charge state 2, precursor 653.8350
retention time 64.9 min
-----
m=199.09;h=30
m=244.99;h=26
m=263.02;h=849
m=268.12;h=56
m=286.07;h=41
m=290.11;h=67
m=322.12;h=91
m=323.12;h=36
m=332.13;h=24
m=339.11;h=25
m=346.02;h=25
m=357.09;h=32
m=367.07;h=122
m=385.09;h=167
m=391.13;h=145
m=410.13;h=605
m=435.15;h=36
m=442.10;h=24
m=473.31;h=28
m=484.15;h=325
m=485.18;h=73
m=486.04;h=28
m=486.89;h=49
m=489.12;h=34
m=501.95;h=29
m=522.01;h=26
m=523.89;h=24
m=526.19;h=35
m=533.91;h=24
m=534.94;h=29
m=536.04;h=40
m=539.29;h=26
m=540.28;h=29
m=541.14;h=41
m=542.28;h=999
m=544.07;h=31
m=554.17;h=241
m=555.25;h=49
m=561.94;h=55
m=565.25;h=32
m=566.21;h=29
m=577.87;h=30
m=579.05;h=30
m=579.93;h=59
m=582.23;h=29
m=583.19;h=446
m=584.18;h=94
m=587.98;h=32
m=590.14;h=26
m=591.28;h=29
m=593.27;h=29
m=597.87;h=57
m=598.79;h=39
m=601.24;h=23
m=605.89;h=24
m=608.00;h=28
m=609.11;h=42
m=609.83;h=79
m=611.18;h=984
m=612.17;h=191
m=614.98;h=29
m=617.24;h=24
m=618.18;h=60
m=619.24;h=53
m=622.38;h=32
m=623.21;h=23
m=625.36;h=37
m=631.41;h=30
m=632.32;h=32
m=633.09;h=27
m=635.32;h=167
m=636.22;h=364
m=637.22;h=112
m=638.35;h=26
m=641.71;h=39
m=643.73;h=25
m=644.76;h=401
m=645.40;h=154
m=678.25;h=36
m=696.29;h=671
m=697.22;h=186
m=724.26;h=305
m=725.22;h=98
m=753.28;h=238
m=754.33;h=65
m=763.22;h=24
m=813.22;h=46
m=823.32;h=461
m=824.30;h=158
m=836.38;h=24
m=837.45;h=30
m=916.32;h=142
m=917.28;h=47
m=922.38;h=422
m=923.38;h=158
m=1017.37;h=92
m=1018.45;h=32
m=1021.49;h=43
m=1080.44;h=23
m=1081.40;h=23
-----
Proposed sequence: (+26)-DGSVVVLGYTDR
Match confidence: 90%
Calculated mass: 1305.6565 Da | Precursor mass error: -0.8 ppm | Explained intensity: 55% | Bonds covered: 9 of 11 | Protein's organism: Escherichia coli | Observed mass: 1305.655 Da | Residues the ladder does not order: D1-G2, D11-R12
Peaks accounted for:
* 199.09 = b2
* 286.07 = b3
* 290.11 = y2
* 357.09 = a4
* 367.07 = b4-18
* 385.09 = b4
* 391.13 = y3
* 484.15 = b5
* 485.18 = b5 13C
* 554.17 = y4
* 565.25 = b6-18
* 583.19 = b6
* 584.18 = b6 13C
* 611.18 = y5
* 612.17 = y5 13C
* 644.76 = precursor-18^2
* 678.25 = b7-18
* 696.29 = b7
* 697.22 = b7 13C
* 724.26 = y6
* 725.22 = y6 13C
* 753.28 = b8
* 754.33 = b8 13C
* 823.32 = y7
* 824.30 = y7 13C
* 916.32 = b9
* 917.28 = b9 13C
* 922.38 = y8
* 923.38 = y8 13C
* 1017.37 = b10
* 1018.45 = b10 13C
* 1021.49 = y9

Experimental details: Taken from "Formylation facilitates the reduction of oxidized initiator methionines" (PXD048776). This one is from Escherichia coli. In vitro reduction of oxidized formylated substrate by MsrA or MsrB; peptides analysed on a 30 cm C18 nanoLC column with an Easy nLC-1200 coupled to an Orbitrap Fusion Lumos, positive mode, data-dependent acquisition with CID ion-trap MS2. enzyme=trypsin. The spectra were recorded with CID fragmentation. Fragment tolerance: 0.5 m/z.